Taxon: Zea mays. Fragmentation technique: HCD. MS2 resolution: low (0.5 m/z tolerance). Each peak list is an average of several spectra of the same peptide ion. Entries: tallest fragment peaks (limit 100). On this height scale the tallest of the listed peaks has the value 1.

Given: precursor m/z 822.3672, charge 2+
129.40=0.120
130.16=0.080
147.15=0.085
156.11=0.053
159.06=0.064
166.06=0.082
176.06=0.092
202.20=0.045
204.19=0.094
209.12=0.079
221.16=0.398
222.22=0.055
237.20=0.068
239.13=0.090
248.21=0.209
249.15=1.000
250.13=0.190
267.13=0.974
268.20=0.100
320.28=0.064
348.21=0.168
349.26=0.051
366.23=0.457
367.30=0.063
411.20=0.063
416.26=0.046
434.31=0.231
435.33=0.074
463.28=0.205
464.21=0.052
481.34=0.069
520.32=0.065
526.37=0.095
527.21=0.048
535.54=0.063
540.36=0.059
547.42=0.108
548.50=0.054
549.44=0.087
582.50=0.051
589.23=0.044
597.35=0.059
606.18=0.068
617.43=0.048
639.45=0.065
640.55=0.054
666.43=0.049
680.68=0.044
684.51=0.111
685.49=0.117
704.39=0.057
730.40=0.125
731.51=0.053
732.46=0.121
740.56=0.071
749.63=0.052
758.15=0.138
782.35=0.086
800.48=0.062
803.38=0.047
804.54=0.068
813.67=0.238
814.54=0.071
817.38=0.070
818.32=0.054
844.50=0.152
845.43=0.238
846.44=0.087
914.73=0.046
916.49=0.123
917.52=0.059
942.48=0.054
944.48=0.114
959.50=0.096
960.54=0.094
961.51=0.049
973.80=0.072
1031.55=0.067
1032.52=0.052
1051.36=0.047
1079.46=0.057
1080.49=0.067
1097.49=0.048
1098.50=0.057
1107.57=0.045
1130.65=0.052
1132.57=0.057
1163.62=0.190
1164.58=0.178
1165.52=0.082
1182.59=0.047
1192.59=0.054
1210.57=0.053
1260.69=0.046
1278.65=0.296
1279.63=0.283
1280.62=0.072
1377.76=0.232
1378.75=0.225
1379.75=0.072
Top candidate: EHVDGFDC[+57.0215]HLWTK
ID confidence: 99%
Modified residues: carbamidomethylation on C8; Molecular formula: C73H102N20O22S; Intensity explained: 56%
Peak identities: y1 at 147.15, y2 at 248.21, y3 at 434.31, y4 at 547.42, y5 at 684.51, y6 at 844.50, y7 at 959.50, y9 at 1163.62, y10 at 1278.65, y11 at 1377.76, y12++ at 758.15, b2 at 267.13, b3 at 366.23, b4 at 481.34, b6 at 685.49, b7 at 800.48, b9 at 1097.49, b9++ at 549.44, b10 at 1210.57, y3-H2O at 416.26, y5-H2O at 666.43, y10-H2O at 1260.69, b2-H2O at 249.15, b3-H2O at 348.21, b4-H2O at 463.28, b5-H2O at 520.32, b7-H2O at 782.35, b9-H2O at 1079.46, b10-H2O at 1192.59, a2 at 239.13, a10 at 1182.59, parent-H2O++ at 813.67, b3 isotope at 367.30, y3 isotope at 435.33, y10 isotope at 1279.63, y11 isotope at 1378.75